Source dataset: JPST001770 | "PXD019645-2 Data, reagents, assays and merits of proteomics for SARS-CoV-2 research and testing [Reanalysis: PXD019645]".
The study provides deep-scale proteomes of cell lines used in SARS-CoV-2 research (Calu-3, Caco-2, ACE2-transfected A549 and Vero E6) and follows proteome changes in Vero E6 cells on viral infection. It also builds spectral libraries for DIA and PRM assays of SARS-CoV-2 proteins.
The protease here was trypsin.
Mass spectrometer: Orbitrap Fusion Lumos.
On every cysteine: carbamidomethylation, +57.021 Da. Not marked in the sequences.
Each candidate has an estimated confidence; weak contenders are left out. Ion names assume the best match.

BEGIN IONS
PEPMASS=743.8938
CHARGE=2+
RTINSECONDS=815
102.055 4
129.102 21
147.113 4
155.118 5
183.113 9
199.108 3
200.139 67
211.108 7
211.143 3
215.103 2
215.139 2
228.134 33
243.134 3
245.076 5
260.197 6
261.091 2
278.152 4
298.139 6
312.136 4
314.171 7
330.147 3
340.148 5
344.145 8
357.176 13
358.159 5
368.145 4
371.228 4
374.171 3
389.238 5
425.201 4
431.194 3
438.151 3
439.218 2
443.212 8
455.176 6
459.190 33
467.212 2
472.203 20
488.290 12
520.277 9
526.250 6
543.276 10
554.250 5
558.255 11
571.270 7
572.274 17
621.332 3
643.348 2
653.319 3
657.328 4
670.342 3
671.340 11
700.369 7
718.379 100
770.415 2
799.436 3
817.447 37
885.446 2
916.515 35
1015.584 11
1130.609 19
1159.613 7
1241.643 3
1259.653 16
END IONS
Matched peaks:
  147.113 y1 +K
  260.197 y2 +I
  389.238 y3 +E
  520.277 y4 +M
  621.332 y5 +T
  718.379 y6 +P
  817.447 y7 +V
  916.515 y8 +V
  1015.584 y9 +V
  1130.609 y10 +D
  1259.653 y11 +E
  228.134 b2 +NL
  357.176 b3 +E
  472.203 b4 +D
  571.270 b5 +V
  670.342 b6 +V
  129.102 y1-H2O
  371.228 y3-H2O
  700.369 y6-H2O
  799.436 y7-H2O
  1241.643 y11-H2O
  211.108 b2-NH3
  340.148 b3-NH3
  455.176 b4-NH3
  554.250 b5-NH3
  200.139 a2
  543.276 a5
  199.108 int PT
  215.103 int DV
  215.139 int LE-CO
  243.134 int LE
  245.076 int ED
  261.091 int ME
  312.136 int PTM-H2O
  314.171 int DVV
  330.147 int PTM
  344.145 int EDV
  358.159 int LED
  374.171 int MEI
  443.212 int EDVV
  459.190 int PTME
  572.274 int PTMEI
  102.055 imm E
Best match: NLEDVVVPTMEIK
How sure: secure, 99%
Runners-up: -
PTMs: none
Molecular formula: C65H111N15O22S
Intensity explained: 84%
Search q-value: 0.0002